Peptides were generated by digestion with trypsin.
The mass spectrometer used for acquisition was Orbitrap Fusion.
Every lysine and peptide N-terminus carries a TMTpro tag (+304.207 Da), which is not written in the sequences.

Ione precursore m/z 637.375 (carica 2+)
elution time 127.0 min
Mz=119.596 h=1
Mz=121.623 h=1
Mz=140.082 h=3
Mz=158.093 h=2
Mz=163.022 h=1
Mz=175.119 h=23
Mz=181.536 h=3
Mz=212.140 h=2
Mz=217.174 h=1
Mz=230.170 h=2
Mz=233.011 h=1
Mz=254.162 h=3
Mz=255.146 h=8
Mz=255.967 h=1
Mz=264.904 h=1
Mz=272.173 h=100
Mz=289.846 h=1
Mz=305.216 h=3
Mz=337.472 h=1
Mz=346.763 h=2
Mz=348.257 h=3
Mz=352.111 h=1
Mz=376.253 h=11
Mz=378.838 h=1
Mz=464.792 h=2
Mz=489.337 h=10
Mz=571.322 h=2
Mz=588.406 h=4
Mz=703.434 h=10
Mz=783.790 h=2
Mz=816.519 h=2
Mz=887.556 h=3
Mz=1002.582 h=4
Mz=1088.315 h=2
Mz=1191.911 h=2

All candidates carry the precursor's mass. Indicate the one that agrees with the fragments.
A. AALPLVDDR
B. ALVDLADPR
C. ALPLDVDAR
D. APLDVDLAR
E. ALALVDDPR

Answer: B

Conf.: confident
Ions assigned: {"y1-NH3": 158.093, "y1": 175.119, "y2-H2O": 254.162, "y2-NH3": 255.146, "y2": 272.173, "whole tag": 305.216, "a1": 348.257, "b1": 376.253, "b2": 489.337, "y5": 571.322, "b3": 588.406, "b4": 703.434, "b5": 816.519, "b6": 887.556, "b7": 1002.582}